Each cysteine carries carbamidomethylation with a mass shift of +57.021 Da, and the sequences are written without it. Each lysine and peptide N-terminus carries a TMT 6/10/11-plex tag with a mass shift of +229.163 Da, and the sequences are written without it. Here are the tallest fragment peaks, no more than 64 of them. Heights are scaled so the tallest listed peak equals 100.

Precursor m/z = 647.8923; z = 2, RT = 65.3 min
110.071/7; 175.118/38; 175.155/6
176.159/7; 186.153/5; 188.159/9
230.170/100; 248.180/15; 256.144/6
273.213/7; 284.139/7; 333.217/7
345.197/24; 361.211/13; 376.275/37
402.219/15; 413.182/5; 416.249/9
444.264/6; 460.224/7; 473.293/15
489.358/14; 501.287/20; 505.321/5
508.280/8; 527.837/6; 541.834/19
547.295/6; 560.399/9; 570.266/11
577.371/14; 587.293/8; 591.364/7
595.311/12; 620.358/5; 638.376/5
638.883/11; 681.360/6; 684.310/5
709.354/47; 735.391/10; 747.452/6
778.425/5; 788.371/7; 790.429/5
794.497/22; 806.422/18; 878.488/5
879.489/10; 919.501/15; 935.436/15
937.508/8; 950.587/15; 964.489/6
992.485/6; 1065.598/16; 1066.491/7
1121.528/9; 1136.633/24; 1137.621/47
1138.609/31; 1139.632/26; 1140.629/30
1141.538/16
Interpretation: DGVFSALK
Confidence: 0.98
Alternative assignments: none found
Modified residues: only the fixed ones
Calculated mass: 1293.7698 Da
Mass error: +0.2 ppm
Bond coverage: 6 of 7
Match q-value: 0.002
Neutral mass: 1293.770 Da
Peak assignments: 230.170 intact tag, 376.275 y1, 345.197 b1, 794.497 y5, 501.287 b3, 806.422 b6, 919.501 b7, 473.293 a3, 950.587 y7, 402.219 b2, 489.358 y2, 638.883 precursor-H2O++, 735.391 b5, 560.399 y3, 778.425 a6

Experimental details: Organisms in this study: Homo sapiens and Mus musculus. Sample details: method: TMT isobaric labelling, high pH reversed-phase fractionation, nanoLC-MS/MS DDA; fraction: fraction 3. The proteins underwent trypsin digestion. Fragmentation used: HCD.